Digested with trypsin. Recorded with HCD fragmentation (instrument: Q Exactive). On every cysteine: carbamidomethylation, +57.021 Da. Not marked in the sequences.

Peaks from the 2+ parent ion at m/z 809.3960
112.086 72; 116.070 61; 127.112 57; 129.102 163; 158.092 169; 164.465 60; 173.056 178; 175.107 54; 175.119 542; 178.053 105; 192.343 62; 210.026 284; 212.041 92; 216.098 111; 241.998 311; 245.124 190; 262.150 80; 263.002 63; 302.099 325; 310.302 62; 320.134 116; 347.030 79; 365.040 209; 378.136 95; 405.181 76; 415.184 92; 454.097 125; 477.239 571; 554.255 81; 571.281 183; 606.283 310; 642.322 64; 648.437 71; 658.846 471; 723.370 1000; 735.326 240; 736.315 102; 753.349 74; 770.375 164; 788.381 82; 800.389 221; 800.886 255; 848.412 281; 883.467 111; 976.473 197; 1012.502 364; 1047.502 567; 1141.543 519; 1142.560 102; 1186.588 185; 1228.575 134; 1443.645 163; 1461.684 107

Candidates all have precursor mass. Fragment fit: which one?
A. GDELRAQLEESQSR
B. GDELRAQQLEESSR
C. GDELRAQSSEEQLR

Answer A: GDELRAQLEESQSR. Matched b and y ions by option: 21 for A, 14 for B and 13 for C.

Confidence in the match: firm, 99%
Assigned peaks:
723.370,y12++
477.239,y4
1047.502,y9
175.119,y1
1141.543,b10
658.846,y11++
1012.502,b9
302.099,b3
606.283,y5
848.412,y7
800.886,prec-NH3++
735.326,y6
800.389,prec-H2O++
976.473,y8
245.124,y2-NH3
1186.588,y10-NH3
571.281,b5
173.056,b2
158.092,y1-NH3
770.375,b7
1443.645,b13
1228.575,b11
216.098,int. SQ
883.467,b8
415.184,b4
554.255,b5-NH3
262.150,y2
753.349,b7-NH3
112.086,immonium R-NH3
642.322,b6